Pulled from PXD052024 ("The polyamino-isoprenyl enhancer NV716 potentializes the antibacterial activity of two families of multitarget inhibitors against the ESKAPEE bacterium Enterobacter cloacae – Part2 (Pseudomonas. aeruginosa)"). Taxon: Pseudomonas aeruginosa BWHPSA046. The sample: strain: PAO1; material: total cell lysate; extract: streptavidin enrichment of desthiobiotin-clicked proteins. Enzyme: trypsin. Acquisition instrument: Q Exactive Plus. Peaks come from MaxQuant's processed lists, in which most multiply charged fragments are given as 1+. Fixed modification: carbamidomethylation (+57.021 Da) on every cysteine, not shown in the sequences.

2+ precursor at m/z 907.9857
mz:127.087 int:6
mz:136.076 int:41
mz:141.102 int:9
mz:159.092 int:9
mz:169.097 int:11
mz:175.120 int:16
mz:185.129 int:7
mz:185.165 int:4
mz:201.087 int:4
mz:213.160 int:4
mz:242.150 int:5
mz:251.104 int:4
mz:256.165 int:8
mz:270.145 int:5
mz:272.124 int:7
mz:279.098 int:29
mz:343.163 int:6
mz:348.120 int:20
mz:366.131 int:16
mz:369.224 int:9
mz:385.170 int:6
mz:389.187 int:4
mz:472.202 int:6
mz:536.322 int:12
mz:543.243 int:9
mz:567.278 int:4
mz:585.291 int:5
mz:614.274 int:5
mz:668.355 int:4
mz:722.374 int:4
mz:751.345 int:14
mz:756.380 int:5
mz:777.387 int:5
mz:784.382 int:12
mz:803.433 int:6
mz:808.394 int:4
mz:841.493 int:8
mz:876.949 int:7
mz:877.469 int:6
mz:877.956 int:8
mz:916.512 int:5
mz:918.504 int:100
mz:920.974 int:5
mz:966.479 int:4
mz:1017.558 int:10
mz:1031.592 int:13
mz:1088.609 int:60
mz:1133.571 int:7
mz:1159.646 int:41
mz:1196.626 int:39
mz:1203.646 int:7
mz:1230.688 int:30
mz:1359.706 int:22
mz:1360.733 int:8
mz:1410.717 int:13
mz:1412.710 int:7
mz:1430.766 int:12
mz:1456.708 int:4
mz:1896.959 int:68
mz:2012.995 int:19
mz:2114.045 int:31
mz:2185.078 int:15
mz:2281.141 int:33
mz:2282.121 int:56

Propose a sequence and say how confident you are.
IAAEAEAAGLPVADYVVR
Match probability: 0.99

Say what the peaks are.
136.076 [Y immonium], 175.120 [y1], 185.129 [b2], 201.087 [internal-AE], 242.150 [internal-AGL], 251.104 [internal-DY-CO], 256.165 [b3], 272.124 [internal-AAE], 279.098 [internal-DY], 343.163 [internal-AAEA], 536.322 [y4], 567.278 [b6-H2O], 585.291 [b6], 722.374 [y6], 784.382 [b9], 803.433 [y7-H2O], 918.504 [y8], 1031.592 [y9], 1088.609 [y10], 1159.646 [y11], 1230.688 [y12], 1359.706 [y13], 1430.766 [y14]

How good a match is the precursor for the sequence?
Since the calculated m/z is 907.9860, the error works out to -0.3 ppm.

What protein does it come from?
nitrate reductase (quinone) (narG, O54043), residues 672 to 689 (shared; other genes: 6).